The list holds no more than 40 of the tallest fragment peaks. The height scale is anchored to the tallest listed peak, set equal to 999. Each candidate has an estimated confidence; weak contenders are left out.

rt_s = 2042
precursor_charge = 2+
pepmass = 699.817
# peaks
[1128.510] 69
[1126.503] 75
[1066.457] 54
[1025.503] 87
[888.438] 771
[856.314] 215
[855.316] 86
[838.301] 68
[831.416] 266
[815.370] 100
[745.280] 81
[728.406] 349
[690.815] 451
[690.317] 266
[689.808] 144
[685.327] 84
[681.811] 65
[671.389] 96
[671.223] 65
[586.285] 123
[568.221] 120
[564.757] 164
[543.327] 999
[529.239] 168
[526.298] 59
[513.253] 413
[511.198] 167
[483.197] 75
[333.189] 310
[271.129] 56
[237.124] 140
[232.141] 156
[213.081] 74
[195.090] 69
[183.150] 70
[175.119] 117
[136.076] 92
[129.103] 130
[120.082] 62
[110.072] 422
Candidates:
- [Carbamyl]-LC[Carbamidomethyl]HGC[Carbamidomethyl]GQPITGR (prob. 55%)
- [Carbamyl]-LC[Carbamidomethyl]GHC[Carbamidomethyl]GQPITGR (prob. 35%)
The order of two neighbouring residues is in doubt.
What each peak is, assuming the first: 543.327 [y5] | 888.438 [y8] | 690.815 [parent-H2O++] | 110.072 [imm(H)] | 728.406 [y7] | 333.189 [y3] | 856.314 [b7] | 232.141 [y2] | 129.103 [a1] | 175.119 [y1] | 671.389 [y6] | 195.090 [internal-HG] | 526.298 [y5-NH3] | 1066.457 [b9]

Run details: The biological source of the sample is Homo sapiens. The technique used to fragment the peptides was HCD.